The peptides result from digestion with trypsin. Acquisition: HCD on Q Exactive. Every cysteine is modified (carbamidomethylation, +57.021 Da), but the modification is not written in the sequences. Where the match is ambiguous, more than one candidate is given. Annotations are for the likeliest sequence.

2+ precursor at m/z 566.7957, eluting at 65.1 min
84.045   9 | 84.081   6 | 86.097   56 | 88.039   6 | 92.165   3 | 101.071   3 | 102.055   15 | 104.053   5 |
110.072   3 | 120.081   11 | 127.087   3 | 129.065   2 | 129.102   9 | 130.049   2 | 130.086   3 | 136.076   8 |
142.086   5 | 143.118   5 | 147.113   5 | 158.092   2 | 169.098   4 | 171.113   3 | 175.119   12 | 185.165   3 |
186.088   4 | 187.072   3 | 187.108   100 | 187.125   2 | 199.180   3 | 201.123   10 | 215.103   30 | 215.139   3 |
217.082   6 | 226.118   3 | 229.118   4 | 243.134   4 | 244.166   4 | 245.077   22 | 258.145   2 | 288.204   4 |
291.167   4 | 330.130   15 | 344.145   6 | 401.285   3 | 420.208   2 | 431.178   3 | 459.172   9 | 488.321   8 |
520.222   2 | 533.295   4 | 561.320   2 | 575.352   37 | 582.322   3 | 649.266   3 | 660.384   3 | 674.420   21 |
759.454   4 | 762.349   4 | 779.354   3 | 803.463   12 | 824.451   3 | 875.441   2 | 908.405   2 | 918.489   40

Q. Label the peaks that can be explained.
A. y1 +R 175.12, y2 +L 288.20, y3 +L 401.29, y4 +S 488.32, y5 +S 575.35, y6 +V 674.42, y7 +E 803.46, y8 +D 918.49, b2 +DV 215.10, b3 +D 330.13, b4 +E 459.17, y1-NH3 158.09, a1 88.04, a2 187.11, a4 431.18, int(SL) 201.12, int(DE-CO) 217.08, int(DE) 245.08, int(VDE) 344.15, Imm-E-H2O 84.05, Imm-L/I 86.10, Imm-E 102.06

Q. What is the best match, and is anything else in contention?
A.
1) DVDEVSSLLR: 99%
Apparently also in the isolation window: DIKPQLELIEDEEK (3+), giving y1 147.11, b2 229.12, y4 520.22, b5 582.32, y5 649.27, y6 762.35, b7 824.45, y7 875.44